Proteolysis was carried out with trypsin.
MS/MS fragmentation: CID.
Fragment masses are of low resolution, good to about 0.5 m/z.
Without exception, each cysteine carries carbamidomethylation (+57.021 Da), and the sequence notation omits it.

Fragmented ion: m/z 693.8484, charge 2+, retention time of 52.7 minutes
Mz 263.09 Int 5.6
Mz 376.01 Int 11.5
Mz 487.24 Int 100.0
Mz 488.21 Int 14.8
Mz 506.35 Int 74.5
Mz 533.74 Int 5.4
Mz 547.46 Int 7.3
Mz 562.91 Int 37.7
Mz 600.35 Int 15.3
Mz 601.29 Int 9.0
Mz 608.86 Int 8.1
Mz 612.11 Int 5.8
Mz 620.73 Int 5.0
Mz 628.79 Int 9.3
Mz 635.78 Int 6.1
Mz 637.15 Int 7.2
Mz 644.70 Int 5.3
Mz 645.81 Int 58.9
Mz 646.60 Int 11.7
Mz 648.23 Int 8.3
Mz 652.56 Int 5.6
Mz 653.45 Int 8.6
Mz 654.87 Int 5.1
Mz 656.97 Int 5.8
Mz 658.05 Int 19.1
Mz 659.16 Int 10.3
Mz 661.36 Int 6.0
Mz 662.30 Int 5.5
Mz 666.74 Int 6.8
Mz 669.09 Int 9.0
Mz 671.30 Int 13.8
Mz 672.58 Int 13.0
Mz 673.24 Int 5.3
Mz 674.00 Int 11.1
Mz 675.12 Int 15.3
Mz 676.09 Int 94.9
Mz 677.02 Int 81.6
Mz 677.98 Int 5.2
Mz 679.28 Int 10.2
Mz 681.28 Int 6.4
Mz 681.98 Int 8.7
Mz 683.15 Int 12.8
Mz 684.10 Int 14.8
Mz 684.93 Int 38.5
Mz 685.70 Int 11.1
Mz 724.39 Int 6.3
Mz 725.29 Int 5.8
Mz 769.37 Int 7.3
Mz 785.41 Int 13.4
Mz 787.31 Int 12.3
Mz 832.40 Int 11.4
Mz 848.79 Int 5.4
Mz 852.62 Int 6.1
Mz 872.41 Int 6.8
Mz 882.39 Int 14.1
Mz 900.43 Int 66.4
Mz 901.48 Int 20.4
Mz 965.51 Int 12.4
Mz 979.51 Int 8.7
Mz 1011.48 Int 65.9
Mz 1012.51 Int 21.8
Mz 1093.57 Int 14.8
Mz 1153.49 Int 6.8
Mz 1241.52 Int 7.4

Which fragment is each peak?
487.24 y4+ | 600.35 y5+ +I | 671.30 y6+ +A | 785.41 y8+ +GG | 1011.48 y10+ +PE | 506.35 y10++ | 562.91 y11++ +L | 263.09 b2+ +FD | 787.31 b8+ | 900.43 b9+ +I | 769.37 b8-H2O+ | 882.39 b9-H2O+ | 979.51 b10-H2O+ | 1093.57 b11-H2O+ | 872.41 a9+ | 684.93 parent-H2O++ | 488.21 y4+ 13C | 901.48 b9+ 13C | 1012.51 y10+ 13C

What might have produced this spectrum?
FDLPEGGAIPNEK
Confidence in the match: firm

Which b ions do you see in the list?
b2, b8 and b9.

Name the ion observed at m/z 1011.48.
Assignment for m/z 1011.48: y10+, i.e. the last 10 residues (PEGGAIPNEK), charge 1+.